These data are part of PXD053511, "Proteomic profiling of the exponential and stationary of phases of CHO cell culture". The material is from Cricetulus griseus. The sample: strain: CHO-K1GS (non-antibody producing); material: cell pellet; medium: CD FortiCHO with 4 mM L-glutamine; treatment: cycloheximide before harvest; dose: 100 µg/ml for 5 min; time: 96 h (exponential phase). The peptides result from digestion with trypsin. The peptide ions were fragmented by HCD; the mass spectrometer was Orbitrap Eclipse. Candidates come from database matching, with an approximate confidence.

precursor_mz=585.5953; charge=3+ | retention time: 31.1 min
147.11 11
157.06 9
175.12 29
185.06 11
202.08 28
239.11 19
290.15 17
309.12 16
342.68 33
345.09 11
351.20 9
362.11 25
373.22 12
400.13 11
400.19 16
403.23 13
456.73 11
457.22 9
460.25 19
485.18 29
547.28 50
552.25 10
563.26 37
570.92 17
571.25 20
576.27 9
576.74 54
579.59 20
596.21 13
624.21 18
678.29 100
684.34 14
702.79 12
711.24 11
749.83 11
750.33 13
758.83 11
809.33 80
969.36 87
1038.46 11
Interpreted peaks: none made
Suggested sequence: none found